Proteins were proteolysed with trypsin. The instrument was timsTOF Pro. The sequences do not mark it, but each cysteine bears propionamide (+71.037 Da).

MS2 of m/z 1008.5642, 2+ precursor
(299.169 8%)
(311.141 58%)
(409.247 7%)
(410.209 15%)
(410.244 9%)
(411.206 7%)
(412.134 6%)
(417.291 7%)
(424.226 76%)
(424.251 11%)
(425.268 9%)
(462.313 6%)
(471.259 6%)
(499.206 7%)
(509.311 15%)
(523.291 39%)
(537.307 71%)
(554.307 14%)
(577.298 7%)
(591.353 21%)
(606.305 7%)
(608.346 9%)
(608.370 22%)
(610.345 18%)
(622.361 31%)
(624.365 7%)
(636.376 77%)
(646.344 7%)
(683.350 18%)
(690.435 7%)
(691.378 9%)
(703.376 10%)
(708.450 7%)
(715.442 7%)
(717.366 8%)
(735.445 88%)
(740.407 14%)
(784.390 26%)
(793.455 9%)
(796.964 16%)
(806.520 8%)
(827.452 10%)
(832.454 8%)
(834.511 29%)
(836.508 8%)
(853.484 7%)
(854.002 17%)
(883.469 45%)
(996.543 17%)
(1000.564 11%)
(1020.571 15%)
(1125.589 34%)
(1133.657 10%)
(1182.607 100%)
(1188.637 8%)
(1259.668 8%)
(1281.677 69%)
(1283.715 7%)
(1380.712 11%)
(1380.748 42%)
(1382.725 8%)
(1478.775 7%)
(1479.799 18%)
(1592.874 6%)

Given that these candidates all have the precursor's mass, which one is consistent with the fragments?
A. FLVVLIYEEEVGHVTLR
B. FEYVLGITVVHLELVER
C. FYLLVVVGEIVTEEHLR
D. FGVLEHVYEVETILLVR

Option C. The b and y ions that match come to 0 for A, 0 for B, 23 for C and 1 for D.

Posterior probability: 99%
Annotated peaks:
y(3): 425.268
y(4): 554.307
y(5): 683.350
y(6): 784.390
y(7): 883.469
y(8): 996.543
y(9): 1125.589
y(10): 1182.607
y(11): 1281.677
y(12): 1380.748
y(13): 1479.799
y(13) 2+: 740.407
y(14): 1592.874
y(14) 2+: 796.964
y(15) 2+: 853.484
b(2): 311.141
b(3): 424.226
b(4): 537.307
b(5): 636.376
b(6): 735.445
b(7): 834.511
b(9): 1020.571
b(10): 1133.657
a(4): 509.311
a(7): 806.520